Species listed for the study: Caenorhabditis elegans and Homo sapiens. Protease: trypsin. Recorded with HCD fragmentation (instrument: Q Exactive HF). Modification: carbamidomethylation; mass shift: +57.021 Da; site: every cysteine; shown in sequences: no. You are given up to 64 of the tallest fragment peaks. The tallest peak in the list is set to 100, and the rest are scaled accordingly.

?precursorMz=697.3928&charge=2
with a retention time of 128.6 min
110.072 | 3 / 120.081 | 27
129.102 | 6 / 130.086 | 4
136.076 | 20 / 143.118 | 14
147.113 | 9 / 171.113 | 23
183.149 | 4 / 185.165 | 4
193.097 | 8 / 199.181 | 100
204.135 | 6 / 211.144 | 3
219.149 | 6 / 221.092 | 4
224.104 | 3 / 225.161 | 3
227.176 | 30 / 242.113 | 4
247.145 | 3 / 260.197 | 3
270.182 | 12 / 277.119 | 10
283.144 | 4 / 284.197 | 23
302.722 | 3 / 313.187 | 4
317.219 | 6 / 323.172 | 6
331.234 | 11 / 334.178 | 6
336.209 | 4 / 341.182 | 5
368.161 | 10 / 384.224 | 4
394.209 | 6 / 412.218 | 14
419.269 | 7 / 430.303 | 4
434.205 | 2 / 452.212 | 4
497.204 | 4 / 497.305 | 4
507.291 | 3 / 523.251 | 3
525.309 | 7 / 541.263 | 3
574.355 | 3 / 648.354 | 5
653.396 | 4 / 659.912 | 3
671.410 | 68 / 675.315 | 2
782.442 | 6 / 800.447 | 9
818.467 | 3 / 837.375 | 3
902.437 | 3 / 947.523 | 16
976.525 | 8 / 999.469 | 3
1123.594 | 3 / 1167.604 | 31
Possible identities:
1) IIGYFEPGSVALK, 99%
PTMs: none | Theoretical neutral mass: 1392.7653 Da | Precursor mass error: +4.1 ppm | Backbone bonds with an ion: 10 of 12 | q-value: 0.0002 | Protein: Calsequestrin (csq-1, Q20203) | Protein positions: 176-188 | Organism: Caenorhabditis elegans | Neutral mass: 1392.771 Da | Order taken from the database: G8-S9
Peak assignments: imm F = 120.081, y_1-H2O = 129.102, y_1-NH3 = 130.086, imm Y = 136.076, y_1 = 147.113, GY-CO internal = 193.097, a_2 = 199.181, GY internal = 221.092, PGS-H2O internal = 224.104, b_2 = 227.176, PGS internal = 242.113, y_2 = 260.197, FE internal = 277.119, b_3 = 284.197, y_3 = 331.234, IGY internal = 334.178, y_7++ = 336.209, PGSV internal = 341.182, GYF internal = 368.161, PGSVA internal = 412.218, y_4 = 430.303, GYFE internal = 497.204, y_6 = 574.355, y_7-H2O = 653.396, y_7 = 671.410, y_8-H2O = 782.442, y_8 = 800.447, y_9 = 947.523, y_11 = 1167.604
Looks chimeric with: GIVFGTGLTTEIGK (2+), giving b_2 = 171.113, y_2 = 204.135, b_3 = 270.182, y_3 = 317.219, y_6 = 648.354, y_8 = 818.467, y_10 = 976.525, y_11 = 1123.594